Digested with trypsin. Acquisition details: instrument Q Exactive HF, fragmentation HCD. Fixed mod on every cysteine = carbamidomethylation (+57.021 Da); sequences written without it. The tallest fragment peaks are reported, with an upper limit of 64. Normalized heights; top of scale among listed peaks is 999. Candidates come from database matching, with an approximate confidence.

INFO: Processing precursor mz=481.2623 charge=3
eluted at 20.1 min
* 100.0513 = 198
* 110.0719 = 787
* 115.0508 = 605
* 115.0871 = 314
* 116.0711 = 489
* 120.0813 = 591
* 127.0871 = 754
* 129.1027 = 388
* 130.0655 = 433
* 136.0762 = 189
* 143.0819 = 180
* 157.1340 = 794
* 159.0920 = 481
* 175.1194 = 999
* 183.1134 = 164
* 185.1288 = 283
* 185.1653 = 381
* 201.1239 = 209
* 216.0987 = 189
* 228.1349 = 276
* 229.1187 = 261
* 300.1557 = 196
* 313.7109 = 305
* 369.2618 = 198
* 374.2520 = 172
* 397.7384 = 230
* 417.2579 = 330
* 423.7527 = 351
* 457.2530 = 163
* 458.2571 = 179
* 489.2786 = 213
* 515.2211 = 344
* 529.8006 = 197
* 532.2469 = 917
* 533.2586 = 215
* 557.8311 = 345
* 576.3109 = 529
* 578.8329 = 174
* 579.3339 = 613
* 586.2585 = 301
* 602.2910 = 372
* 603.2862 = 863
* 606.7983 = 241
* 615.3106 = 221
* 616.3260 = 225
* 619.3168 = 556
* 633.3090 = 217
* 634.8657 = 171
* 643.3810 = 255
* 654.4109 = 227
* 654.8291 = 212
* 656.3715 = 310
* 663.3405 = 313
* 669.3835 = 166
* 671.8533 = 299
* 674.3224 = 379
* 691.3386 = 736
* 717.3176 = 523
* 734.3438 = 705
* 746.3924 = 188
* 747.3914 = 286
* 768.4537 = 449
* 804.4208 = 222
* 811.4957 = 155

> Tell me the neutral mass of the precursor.
The m/z less the proton mass (1.00728), all multiplied by 3, is 1440.765 Da.

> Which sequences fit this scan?
VLRVWNAANREN (prob. 99%)

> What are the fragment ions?
532.2469	y4
603.2862	y5 +A
674.3224	y6 +A
615.3106	y10^2
671.8533	y11^2 +L
369.2618	b3 +VLR
654.4109	b5 +VW
768.4537	b6 +N
115.0508	y1-H2O
515.2211	y4-NH3
586.2585	y5-NH3
606.7983	y10-NH3^2
663.3405	y11-NH3^2
185.1653	a2
159.0920	W immonium

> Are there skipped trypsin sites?
Missed sites: 2, after R3 and R10.

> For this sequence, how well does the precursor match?
The calculated value is m/z 481.2601, and the resulting error is +4.5 ppm.

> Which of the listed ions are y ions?
y4, y5, y6, y10 and y11.

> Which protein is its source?
2-dehydro-3-deoxyphosphooctonate aldolase (kdsA, A0A0S4KWS8), residues 264 to 275.